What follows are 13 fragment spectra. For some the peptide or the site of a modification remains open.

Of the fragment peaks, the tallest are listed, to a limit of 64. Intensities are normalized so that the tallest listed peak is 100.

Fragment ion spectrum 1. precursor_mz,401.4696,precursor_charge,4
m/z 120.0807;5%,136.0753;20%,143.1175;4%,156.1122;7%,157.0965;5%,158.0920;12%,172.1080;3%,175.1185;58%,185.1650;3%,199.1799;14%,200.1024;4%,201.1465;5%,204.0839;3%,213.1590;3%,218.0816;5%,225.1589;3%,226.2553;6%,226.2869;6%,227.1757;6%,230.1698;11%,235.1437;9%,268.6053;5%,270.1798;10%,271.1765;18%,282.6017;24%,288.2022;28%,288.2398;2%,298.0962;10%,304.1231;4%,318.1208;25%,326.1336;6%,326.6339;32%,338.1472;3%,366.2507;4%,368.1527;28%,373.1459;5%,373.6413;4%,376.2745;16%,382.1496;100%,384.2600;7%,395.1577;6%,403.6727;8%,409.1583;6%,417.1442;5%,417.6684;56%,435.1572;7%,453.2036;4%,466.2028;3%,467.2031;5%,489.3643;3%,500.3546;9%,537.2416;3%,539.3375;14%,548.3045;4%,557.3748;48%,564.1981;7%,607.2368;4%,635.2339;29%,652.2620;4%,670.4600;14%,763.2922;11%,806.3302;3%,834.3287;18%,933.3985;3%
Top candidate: HC[+57.0215]HEAQAVLGVLLR (0.99)
Matched peaks:
157.0965: int GV
158.0920: y1-NH3
172.1080: int AQ-CO
175.1185: y1
185.1650: int VL-CO
199.1799: int LL-CO
200.1024: int AQ
201.1465: y3²⁺
213.1590: int VL
218.0816: b3²⁺
227.1757: int LL
270.1798: int VLG
271.1765: y2-NH3
282.6017: b4²⁺
288.2022: y2
298.0962: b2
318.1208: b5²⁺
338.1472: int HEA
373.1459: b6-H2O²⁺
382.1496: b6²⁺
384.2600: y3-NH3
409.1583: b7-NH3²⁺
417.1442: b3-H2O
417.6684: b7²⁺
435.1572: b3
466.2028: int HEAQ
467.2031: b8²⁺
500.3546: y4
557.3748: y5
564.1981: b4
607.2368: a5
635.2339: b5
670.4600: y6
763.2922: b6
806.3302: a7
834.3287: b7
933.3985: b8

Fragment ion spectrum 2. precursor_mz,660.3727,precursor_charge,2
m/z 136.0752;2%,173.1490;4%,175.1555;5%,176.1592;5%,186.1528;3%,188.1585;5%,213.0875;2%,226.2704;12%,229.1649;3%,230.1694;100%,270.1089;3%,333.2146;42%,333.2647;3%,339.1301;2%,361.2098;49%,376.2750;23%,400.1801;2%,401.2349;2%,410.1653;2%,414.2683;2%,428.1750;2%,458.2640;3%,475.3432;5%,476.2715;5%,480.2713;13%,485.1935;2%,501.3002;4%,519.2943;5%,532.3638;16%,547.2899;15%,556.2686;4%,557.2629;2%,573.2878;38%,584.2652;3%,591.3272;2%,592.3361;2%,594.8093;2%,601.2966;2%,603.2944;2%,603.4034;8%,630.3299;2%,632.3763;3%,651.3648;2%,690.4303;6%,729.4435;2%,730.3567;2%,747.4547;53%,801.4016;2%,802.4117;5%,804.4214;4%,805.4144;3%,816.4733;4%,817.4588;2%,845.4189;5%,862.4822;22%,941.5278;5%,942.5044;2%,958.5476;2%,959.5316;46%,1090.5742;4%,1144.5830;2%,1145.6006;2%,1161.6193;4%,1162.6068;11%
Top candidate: [+229.1629]-MPN[+0.9840]GSAGVK[+229.1629] (0.99)
Matched peaks:
213.0875: int PN[+0.9840]
230.1694: whole tag
270.1089: int PN[+0.9840]G
333.2146: a1
361.2098: b1
376.2750: y1
428.1750: int PN[+0.9840]GSA
458.2640: b2
475.3432: y2
480.2713: y8²⁺
532.3638: y3
556.2686: b3-NH3
573.2878: b3
603.4034: y4
651.3648: precursor-H2O²⁺
690.4303: y5
729.4435: y6-H2O
747.4547: y6
862.4822: y7
941.5278: y8-H2O
942.5044: y8-NH3
959.5316: y8

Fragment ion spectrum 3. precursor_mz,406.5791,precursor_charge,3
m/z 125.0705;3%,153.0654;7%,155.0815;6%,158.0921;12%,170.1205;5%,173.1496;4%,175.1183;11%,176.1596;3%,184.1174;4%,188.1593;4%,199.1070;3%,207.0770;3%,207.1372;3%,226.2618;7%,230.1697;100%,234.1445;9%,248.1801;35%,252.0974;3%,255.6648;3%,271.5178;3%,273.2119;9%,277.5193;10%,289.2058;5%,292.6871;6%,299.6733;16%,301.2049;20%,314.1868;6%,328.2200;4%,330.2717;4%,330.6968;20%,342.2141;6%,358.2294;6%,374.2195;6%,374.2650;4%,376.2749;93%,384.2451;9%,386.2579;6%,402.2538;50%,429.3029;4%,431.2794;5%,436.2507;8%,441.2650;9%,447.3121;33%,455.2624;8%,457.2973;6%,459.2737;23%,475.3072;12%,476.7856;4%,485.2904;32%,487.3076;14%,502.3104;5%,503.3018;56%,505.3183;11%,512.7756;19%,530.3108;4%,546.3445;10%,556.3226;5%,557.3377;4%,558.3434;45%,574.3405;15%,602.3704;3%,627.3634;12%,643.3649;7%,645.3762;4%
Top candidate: unassigned

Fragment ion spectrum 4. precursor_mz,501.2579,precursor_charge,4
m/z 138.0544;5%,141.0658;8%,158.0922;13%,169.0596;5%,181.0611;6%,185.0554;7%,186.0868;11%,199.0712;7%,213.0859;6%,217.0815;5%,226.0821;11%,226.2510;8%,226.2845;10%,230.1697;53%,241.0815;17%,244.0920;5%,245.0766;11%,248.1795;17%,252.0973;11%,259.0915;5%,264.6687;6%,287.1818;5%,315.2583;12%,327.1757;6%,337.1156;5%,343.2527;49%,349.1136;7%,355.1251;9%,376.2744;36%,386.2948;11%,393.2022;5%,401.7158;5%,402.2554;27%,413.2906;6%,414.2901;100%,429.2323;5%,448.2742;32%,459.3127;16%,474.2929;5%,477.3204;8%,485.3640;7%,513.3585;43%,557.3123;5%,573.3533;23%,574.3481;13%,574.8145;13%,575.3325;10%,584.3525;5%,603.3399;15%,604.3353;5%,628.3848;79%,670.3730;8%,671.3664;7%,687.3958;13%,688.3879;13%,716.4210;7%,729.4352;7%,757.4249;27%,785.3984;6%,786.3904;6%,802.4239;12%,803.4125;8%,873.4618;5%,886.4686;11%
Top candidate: [+229.1629]-LAVDEEENADNNT[-18.0106]K[+229.1629] (0.90)
Matched peaks:
158.0922: int NA-CO
186.0868: int NA
217.0815: int DE-CO
226.0821: int EN-H2O
230.1697: whole tag
241.0815: int EE-H2O
244.0920: int EN
245.0766: int DE
259.0915: int EE
287.1818: y3²⁺
315.2583: a1
343.2527: b1
376.2744: y1
386.2948: a2
393.2022: y5-NH3²⁺
401.7158: y5²⁺
414.2901: b2
459.3127: y2
485.3640: a3
513.3585: b3
573.3533: y3
628.3848: b4
670.3730: y4-NH3
687.3958: y4
729.4352: a5
757.4249: b5
785.3984: y5-NH3
802.4239: y5
873.4618: y6
886.4686: b6

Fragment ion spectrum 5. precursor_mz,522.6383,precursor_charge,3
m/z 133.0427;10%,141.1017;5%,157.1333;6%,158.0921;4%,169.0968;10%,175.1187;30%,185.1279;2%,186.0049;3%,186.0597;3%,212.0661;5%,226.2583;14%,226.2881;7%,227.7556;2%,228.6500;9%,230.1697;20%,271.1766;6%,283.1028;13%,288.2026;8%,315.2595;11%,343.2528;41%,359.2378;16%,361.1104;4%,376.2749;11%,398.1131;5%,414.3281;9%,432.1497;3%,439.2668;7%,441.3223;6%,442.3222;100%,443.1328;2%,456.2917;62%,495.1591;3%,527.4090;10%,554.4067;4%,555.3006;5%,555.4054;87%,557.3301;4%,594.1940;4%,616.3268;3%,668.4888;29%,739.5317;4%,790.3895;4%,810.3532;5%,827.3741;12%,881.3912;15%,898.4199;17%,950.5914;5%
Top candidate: [+229.1629]-LVILAN[-17.0265]NC[+57.0215]PALR (0.35) / [+229.1629]-LVILANN[-17.0265]C[+57.0215]PALR (0.35) / other (0.30)
Matched peaks, assuming the first:
133.0427: Imm-C(cam)
141.1017: int PA-CO
157.1333: int LA-CO
158.0921: y1-NH3
169.0968: int PA
175.1187: y1
185.1279: int LA
212.0661: int N[-17.0265]N
228.6500: y4²⁺
230.1697: whole tag
271.1766: y2-NH3
283.1028: int AN[-17.0265]N
288.2026: y2
315.2595: a1
343.2528: b1
359.2378: y3
414.3281: a2
439.2668: y4-NH3
442.3222: b2
443.1328: int AN[-17.0265]NC[+57.0215]
456.2917: y4
527.4090: a3
555.4054: b3
616.3268: y5
668.4888: b4
739.5317: b5
810.3532: y7-NH3
827.3741: y7
881.3912: y8-NH3
898.4199: y8
950.5914: b7

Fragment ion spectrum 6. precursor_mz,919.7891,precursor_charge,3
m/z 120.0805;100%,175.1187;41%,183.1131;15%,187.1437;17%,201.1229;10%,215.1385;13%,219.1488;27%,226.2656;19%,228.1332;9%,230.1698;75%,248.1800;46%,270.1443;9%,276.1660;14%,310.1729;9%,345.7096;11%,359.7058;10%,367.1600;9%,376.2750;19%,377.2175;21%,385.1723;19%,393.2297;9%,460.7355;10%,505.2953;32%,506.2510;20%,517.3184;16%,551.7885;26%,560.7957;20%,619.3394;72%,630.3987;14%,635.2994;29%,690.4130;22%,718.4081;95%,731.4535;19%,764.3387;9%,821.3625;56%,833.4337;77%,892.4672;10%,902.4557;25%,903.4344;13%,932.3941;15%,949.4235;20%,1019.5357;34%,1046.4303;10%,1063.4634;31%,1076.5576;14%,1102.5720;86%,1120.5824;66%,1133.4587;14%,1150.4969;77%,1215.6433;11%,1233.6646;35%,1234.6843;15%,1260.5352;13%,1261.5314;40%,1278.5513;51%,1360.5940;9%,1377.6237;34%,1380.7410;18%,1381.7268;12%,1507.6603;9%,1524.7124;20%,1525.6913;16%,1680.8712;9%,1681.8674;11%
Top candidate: [+229.1629]-FQNVN[+0.9840]SVTIFVQSNQGEEETTR (0.99)
Matched peaks:
120.0805: Imm-F
175.1187: y1
183.1131: int VT-H2O
187.1437: int TI-CO
201.1229: int VT
215.1385: int TI
228.1332: int VQ
230.1698: whole tag
276.1660: y2
377.2175: y3
505.2953: b2
506.2510: y4
619.3394: b3
635.2994: y5
690.4130: a4
718.4081: b4
764.3387: y6
821.3625: y7
833.4337: b5
902.4557: b6-H2O
903.4344: b6-NH3
932.3941: y8-NH3
949.4235: y8
1019.5357: b7
1046.4303: y9-NH3
1063.4634: y9
1102.5720: b8-H2O
1120.5824: b8
1133.4587: y10-NH3
1150.4969: y10
1233.6646: b9
1260.5352: y11-H2O
1261.5314: y11-NH3
1278.5513: y11
1360.5940: y12-NH3
1377.6237: y12
1380.7410: b10
1507.6603: y13-NH3

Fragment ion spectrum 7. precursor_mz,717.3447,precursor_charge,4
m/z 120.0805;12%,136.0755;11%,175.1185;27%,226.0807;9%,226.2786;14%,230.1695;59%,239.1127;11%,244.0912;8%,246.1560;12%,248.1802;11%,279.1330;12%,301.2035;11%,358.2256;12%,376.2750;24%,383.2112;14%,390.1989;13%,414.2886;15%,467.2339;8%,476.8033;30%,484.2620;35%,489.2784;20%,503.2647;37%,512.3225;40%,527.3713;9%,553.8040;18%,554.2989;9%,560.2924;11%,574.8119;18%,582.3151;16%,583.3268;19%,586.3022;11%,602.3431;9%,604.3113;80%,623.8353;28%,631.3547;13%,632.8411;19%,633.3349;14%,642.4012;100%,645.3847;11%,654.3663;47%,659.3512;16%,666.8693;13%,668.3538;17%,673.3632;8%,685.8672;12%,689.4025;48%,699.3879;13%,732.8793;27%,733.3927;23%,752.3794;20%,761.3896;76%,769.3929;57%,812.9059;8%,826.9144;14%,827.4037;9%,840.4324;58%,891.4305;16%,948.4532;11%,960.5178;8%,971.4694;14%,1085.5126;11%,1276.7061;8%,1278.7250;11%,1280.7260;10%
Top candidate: [+229.1629]-ALIDPTHEGTAEGMENMADAVTHAR (0.99)
Matched peaks:
175.1185: y1
226.0807: int EN-H2O
230.1695: whole tag
239.1127: int TH
244.0912: int EN
246.1560: y2
301.2035: b1
383.2112: y3
414.2886: b2
467.2339: y4-NH3
484.2620: y4
489.2784: b7²⁺
527.3713: b3
553.8040: b8²⁺
582.3151: b9²⁺
583.3268: y5
623.8353: b10-H2O²⁺
632.8411: b10²⁺
642.4012: b4
654.3663: y6
659.3512: b11-H2O²⁺
668.3538: b11²⁺
732.8793: b12²⁺
761.3896: b13²⁺
769.3929: y7
826.9144: b14²⁺
840.4324: y8
891.4305: b15²⁺
948.4532: b16²⁺
971.4694: y9
1085.5126: y10

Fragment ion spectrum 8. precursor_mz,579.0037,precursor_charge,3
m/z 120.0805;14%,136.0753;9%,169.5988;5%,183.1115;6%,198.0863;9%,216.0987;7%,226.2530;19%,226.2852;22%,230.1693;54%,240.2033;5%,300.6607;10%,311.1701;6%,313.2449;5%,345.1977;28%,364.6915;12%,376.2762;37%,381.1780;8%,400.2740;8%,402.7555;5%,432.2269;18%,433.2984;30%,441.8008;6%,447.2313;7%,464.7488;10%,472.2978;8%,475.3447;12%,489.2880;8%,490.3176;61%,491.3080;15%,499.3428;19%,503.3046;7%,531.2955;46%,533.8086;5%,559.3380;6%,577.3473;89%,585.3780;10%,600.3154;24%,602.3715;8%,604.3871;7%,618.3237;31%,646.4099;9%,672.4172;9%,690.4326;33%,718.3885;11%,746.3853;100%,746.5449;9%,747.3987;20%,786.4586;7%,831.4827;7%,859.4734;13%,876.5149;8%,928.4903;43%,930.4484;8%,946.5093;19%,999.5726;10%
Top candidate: [+229.1629]-N[+0.9840]SVSQISVLSGGK[+229.1629] (0.99)
Matched peaks:
198.0863: int SQ-H2O
216.0987: int SQ
230.1693: whole tag
345.1977: b1
376.2762: y1
432.2269: b2
433.2984: y2
490.3176: y3
503.3046: a3
531.2955: b3
559.3380: y9²⁺
577.3473: y4
600.3154: b4-H2O
618.3237: b4
672.4172: y5-H2O
690.4326: y5
718.3885: a5
746.3853: b5
859.4734: b6
928.4903: b7-H2O
946.5093: b7

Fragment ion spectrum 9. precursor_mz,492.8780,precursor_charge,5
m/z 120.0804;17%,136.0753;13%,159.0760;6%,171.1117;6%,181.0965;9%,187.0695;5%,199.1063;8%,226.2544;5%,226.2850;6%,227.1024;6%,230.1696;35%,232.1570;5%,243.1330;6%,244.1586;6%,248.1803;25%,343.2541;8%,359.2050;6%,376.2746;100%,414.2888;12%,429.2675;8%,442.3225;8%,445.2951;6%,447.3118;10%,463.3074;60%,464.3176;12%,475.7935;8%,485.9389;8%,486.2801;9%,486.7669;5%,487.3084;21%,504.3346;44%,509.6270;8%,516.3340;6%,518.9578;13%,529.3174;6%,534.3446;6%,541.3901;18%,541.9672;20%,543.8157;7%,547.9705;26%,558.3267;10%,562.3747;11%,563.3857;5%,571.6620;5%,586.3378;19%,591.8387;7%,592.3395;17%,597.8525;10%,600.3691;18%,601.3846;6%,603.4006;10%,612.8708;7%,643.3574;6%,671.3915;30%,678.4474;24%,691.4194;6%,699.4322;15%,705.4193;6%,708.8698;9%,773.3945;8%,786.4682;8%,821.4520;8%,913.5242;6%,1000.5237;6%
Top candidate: [+229.1629]-VLVHPPQDGEDEPTLVQK[+229.1629] with an M+1 precursor (0.99)
Matched peaks:
230.1696: whole tag
244.1586: y2-NH3²⁺
376.2746: y1
442.3225: b2
487.3084: y2-NH3
504.3346: y2
541.3901: b3
558.3267: b8²⁺
603.4006: y3
678.4474: b4
708.8698: b11²⁺
773.3945: b12²⁺
1000.5237: y16-H2O²⁺

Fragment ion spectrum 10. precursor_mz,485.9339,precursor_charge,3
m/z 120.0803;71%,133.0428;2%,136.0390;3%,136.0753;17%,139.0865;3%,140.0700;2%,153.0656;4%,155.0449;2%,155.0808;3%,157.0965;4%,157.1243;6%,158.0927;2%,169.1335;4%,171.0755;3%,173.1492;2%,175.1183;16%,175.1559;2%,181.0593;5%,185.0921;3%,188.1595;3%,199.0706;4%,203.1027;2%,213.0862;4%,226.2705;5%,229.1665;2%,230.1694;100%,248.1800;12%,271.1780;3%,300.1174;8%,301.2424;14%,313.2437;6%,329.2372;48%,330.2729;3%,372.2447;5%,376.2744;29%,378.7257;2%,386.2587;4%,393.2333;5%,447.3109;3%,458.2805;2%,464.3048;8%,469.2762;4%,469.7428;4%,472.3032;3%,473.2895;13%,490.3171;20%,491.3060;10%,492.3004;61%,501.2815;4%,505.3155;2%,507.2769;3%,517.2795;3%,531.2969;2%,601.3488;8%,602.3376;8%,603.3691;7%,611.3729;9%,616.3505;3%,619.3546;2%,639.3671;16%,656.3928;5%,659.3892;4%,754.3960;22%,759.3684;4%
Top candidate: [+229.1629]-VYFDT[-18.0106]ENK[+229.1629] (0.85) / other (0.15)
Matched peaks:
120.0803: Imm-F
136.0753: Imm-Y
171.0755: int DT[-18.0106]-CO
181.0593: int DT[-18.0106]-H2O
185.0921: int T[-18.0106]E-CO
199.0706: int DT[-18.0106]
213.0862: int T[-18.0106]E
230.1694: whole tag
301.2424: a1
329.2372: b1
376.2744: y1
464.3048: a2
472.3032: y2-H2O
473.2895: y2-NH3
490.3171: y2
492.3004: b2
601.3488: y3-H2O
602.3376: y3-NH3
611.3729: a3
619.3546: y3
639.3671: b3
754.3960: b4

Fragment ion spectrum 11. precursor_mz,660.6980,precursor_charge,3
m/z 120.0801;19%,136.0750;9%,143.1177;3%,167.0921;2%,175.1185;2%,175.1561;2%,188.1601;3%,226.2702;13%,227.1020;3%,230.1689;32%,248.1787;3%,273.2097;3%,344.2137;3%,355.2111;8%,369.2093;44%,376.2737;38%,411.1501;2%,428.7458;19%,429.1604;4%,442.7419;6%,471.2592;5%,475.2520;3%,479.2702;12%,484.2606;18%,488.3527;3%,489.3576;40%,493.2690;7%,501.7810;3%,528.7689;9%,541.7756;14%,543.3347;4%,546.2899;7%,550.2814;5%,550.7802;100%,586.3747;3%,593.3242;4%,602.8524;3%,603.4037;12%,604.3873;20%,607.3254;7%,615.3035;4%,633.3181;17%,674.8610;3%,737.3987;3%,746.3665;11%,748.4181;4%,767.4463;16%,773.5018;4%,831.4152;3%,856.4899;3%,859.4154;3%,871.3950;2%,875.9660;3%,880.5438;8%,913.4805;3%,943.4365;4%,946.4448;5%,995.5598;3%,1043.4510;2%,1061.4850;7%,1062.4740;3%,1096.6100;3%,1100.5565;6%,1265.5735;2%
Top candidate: [+229.1629]-ALEH[+57.0215]FTDLYDIK[+229.1629] (0.75) / other (0.25)
Matched peaks:
120.0801: Imm-F
136.0750: Imm-Y
230.1689: whole tag
273.2097: a1
369.2093: b4²⁺
376.2737: y1
442.7419: b5²⁺
484.2606: b6-H2O²⁺
489.3576: y2
493.2690: b6²⁺
541.7756: b7-H2O²⁺
543.3347: b3
550.7802: b7²⁺
586.3747: y3-H2O
604.3873: y3
607.3254: b8²⁺
746.3665: b10²⁺
767.4463: y4
880.5438: y5
995.5598: y6
1096.6100: y7
1100.5565: b7

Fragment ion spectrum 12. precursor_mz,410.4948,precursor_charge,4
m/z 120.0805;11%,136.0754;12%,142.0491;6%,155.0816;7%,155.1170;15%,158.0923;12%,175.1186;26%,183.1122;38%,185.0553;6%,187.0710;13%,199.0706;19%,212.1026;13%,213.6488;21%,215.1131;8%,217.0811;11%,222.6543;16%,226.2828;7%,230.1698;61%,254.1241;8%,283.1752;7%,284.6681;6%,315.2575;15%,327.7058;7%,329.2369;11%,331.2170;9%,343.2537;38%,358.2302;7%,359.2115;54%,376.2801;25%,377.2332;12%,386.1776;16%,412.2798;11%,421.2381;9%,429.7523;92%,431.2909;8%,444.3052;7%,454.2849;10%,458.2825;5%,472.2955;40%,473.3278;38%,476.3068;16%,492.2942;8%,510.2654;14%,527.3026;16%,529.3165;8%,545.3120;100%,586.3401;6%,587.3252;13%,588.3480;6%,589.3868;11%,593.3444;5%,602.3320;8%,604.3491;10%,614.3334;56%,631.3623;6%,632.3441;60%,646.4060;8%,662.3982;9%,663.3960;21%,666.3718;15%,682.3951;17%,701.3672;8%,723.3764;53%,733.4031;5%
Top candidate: [+229.1629]-EID[-18.0106]LVNRDPK[+229.1629] (0.50) / [+229.1629]-EIDLVNRD[-18.0106]PK[+229.1629] (0.05) / other (0.45)
Matched peaks, assuming the first:
230.1698: whole tag
331.2170: a1
359.2115: b1
386.1776: int NRD
421.2381: y5-NH3²⁺
429.7523: y5²⁺
444.3052: a2
454.2849: b2-H2O
472.2955: b2
473.3278: y2
588.3480: y3
632.3441: b9²⁺
682.3951: b4

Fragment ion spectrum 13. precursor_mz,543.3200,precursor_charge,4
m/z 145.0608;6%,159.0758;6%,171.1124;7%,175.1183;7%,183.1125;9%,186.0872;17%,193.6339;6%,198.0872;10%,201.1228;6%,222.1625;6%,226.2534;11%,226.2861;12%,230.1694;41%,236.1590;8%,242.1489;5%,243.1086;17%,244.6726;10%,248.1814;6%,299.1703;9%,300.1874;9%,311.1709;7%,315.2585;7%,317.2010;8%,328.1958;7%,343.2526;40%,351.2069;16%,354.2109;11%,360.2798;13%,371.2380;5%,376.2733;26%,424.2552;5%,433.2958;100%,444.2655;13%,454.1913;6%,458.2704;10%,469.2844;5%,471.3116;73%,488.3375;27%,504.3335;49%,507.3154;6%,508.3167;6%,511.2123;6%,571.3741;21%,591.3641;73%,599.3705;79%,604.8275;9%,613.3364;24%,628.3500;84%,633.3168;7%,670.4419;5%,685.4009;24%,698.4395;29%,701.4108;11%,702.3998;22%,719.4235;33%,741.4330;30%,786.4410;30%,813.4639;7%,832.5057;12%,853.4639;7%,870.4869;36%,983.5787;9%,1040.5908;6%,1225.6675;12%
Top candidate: [+229.1629]-LQQVN[+0.9840]GLGQGLIQSAGK[+229.1629] (0.99)
Matched peaks:
159.0758: int SA
171.1124: int GL
186.0872: int GQ
230.1694: whole tag
242.1489: int IQ
243.1086: int GQG
299.1703: int LGQ
315.2585: a1
343.2526: b1
351.2069: y5-H2O²⁺
376.2733: y1
433.2958: y2
471.3116: b2
504.3335: y3
571.3741: a3
591.3641: y4
599.3705: b3
670.4419: a4
698.4395: b4
701.4108: y5-H2O
702.3998: y5-NH3
719.4235: y5
786.4410: y14²⁺
813.4639: b5
832.5057: y6
853.4639: b6-NH3
870.4869: b6
983.5787: b7
1040.5908: b8
1225.6675: b10

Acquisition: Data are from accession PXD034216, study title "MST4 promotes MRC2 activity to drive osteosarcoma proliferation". The sample was taken from Homo sapiens. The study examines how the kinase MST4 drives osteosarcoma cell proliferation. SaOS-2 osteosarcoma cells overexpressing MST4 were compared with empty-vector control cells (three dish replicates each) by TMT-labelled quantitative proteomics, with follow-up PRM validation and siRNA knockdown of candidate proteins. Sample conditions: strain: SaOS-2; material: osteosarcoma cells; tmt mix: MST4 overexpression and empty vector control, three replicates each. Cleavage enzyme: trypsin. Note that the data were acquired on Orbitrap Fusion with HCD fragmentation.